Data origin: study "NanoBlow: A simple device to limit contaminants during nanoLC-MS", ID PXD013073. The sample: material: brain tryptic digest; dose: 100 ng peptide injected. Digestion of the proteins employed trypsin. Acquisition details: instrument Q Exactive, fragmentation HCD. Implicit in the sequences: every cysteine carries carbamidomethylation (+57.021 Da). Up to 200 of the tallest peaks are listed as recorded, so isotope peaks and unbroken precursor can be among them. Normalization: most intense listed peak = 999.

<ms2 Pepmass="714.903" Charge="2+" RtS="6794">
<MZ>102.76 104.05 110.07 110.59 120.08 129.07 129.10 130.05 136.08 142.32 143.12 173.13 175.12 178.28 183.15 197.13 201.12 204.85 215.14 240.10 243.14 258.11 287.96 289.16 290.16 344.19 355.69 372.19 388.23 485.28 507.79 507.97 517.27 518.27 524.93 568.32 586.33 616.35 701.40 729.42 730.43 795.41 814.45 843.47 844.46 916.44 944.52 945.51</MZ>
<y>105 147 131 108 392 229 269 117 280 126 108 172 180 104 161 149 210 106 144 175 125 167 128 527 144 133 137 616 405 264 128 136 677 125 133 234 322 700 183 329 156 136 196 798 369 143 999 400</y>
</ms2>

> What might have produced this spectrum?
[-17.0265]-QFLLTNLVEVGGR
Reliability: 0.99

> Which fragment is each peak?
immonium F: 120.08
y1: 175.12
internal-LT-H2O: 197.13
internal-LT: 215.14
y3: 289.16
y3 M+1: 290.16
a3: 344.19
b3: 372.19
y4: 388.23
b4: 485.28
y5: 517.27
y5 M+1: 518.27
b5-H2O: 568.32
b5: 586.33
y6: 616.35
y7: 729.42
y7 M+1: 730.43
y8: 843.47
y8 M+1: 844.46
y9: 944.52

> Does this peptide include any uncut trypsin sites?
No missed cleavages.

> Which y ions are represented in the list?
y1, y3, y4, y5, y6, y7, y8 and y9.